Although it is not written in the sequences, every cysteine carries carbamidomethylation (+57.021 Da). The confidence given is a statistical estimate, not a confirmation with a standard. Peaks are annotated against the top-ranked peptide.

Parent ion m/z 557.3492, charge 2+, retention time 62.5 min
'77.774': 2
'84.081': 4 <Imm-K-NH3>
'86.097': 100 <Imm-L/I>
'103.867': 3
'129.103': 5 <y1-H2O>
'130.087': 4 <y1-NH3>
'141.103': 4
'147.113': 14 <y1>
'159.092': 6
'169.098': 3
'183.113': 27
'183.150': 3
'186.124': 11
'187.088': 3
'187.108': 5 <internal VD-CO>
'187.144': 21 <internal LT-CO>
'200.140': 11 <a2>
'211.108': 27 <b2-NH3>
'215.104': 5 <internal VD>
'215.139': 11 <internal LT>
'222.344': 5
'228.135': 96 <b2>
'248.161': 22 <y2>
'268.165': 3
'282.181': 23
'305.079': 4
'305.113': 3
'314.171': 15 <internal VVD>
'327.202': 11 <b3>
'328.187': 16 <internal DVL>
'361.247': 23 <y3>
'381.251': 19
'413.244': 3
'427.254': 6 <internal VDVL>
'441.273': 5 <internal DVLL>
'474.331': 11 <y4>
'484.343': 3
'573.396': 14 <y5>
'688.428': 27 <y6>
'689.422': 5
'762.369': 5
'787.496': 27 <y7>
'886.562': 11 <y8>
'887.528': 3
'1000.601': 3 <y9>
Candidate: LNVVDVLLTK
ID confidence: firm, 99%
Elemental formula: C51H92N12O15
Bond coverage: 9 of 9
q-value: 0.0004
Taxon: Sordaria macrospora
Measured neutral mass: 1112.684 Da
Order not shown by the fragments: none

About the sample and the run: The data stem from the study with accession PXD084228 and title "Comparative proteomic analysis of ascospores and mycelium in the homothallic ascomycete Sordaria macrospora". The material is from Sordaria macrospora. Peptides were produced with trypsin as the protease. The peptide ions were fragmented by HCD; the mass spectrometer was Q Exactive HF.